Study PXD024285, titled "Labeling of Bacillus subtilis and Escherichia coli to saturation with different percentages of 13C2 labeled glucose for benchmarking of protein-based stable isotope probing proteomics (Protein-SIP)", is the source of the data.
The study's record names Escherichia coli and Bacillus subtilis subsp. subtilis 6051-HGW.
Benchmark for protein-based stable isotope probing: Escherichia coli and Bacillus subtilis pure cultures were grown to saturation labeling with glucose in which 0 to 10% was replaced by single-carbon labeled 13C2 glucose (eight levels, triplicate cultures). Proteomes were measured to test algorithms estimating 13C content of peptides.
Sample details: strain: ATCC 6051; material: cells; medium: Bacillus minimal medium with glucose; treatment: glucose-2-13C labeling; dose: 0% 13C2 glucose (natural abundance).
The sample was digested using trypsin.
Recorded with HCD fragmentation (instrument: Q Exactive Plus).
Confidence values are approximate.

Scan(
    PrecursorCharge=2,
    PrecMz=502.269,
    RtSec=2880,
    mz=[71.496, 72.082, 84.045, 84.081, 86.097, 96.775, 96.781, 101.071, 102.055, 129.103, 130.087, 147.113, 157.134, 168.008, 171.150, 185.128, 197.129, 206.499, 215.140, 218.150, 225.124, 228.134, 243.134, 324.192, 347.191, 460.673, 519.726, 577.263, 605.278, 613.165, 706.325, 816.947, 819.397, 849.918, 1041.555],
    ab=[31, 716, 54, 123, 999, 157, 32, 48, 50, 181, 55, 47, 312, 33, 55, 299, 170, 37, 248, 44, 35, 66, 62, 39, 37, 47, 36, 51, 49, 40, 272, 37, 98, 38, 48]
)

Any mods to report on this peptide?
No modification to report.

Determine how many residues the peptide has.
It has 9 residues.

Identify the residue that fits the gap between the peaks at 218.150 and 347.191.
For a gap of 129.041, the match is glutamate (E), with residue mass 129.043.

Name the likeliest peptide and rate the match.
LAITEEEAK - 99%

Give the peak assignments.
{"imm(E-H2O)": 84.05, "imm(K-NH3)": 84.08, "imm(L/I)": 86.10, "imm(E)": 102.06, "y1-H2O": 129.10, "y1-NH3": 130.09, "y1": 147.11, "a2": 157.13, "b2": 185.13, "int. IT-H2O": 197.13, "int. IT": 215.14, "y2": 218.15, "y3": 347.19, "y5": 605.28, "y6": 706.33}

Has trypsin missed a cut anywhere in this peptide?
None were missed.